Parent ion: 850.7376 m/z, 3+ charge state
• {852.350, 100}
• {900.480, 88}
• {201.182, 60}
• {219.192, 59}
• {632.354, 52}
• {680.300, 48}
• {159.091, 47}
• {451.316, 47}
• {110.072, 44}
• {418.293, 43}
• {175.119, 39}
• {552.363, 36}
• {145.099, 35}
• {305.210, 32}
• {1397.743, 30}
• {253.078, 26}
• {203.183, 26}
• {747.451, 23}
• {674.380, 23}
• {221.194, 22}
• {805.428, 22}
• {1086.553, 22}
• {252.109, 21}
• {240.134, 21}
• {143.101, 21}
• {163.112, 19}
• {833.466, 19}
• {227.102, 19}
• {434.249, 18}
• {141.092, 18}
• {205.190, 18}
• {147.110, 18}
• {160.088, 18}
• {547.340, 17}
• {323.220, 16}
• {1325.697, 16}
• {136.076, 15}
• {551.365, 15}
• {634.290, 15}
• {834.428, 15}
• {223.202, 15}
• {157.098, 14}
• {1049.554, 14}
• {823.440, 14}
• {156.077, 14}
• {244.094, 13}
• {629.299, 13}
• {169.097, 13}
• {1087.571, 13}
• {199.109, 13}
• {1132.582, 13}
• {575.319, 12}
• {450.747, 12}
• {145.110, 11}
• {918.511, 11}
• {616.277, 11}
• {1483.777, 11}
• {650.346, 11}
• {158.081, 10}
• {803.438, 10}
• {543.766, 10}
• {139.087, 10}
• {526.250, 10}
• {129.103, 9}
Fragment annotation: 175.119 y1; 575.319 y5; 674.380 y6; 803.438 y7; 900.480 y8; 450.747 y8 2+; 1086.553 y9; 1325.697 y12; 252.109 b2; 240.134 PAA internal; 526.250 PEVAE internal; 110.072 immonium H; 159.091 immonium W
Rank 1: NHNTIDTADQDPAAWPEVAEISR (90%)
Theoretical neutral mass: 2549.1783 Da
Explained intensity: 24%
Taxon: Penaeus vannamei
Precursor neutral mass: 2549.191 Da
Residues the ladder does not order: N1-H2, N3-D11, P12-A14, A19-S22

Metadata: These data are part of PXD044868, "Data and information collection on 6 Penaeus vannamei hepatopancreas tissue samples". Source organism: Penaeus vannamei. Hepatopancreas protein extraction, iTRAQ labelling of pooled subgroups (3 per group), LC-MS/MS on a Q Exactive HF. Conditions of this sample: material: hepatopancreas; treatment: white spot syndrome virus infection; time: 12 h post infection. The digestion used trypsin. The instrument in this experiment was Q Exactive HF.